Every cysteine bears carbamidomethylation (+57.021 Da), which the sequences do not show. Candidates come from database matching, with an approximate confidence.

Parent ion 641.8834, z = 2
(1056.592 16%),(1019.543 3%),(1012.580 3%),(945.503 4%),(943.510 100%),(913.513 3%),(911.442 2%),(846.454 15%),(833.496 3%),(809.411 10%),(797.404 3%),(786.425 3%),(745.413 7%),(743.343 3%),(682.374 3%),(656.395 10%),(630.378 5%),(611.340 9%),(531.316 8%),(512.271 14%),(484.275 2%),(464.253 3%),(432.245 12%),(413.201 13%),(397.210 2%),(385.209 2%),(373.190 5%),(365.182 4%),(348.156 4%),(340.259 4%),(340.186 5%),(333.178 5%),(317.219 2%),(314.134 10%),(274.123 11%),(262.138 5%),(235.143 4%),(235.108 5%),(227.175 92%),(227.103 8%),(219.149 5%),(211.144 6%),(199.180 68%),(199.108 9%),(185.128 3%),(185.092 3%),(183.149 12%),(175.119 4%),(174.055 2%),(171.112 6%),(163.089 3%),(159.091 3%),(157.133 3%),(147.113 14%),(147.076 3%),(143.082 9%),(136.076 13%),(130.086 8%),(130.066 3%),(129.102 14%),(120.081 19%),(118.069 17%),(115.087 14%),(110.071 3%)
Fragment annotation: 943.510 y9, 227.175 b2, 199.180 a2, 1056.592 y10, 846.454 y8, 147.113 y1, 129.102 y1-H2O, 413.201 internal LPSD, 183.149 internal LP-CO, 611.340 internal PSDVVI, 130.086 y1-NH3, 211.144 internal LP, 333.178 y3, 262.138 y2, 340.259 b3, 157.133 internal IA-CO, 185.092 internal PS, 185.128 internal IA
Candidates:
- LLLPSDVVIADK (very high, 98%)
Modified residues: none
Theoretical neutral mass: 1281.7544 Da
Precursor error: -1.7 ppm
Explained intensity: 59%
Backbone bonds with an ion: 6 of 11
From protein: Phosphoglycerate kinase (LOC100831948, I1HI25)
Position in protein: 338-349
Observed mass: 1281.752 Da
Specificity: one end was not made by the enzyme
Stretches of unproven order: S5-I9

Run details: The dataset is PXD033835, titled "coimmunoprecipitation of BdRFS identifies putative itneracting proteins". The sample originates from Brachypodium distachyon. The sample: material: leaf; health: healthy; extract: co-immunoprecipitation eluate, in-gel trypsin digest. The digesting enzyme was trypsin. Acquisition was done on Q Exactive HF. These are deconvoluted peaks, so an ion of higher charge, the precursor included, can appear at its 1+ m/z.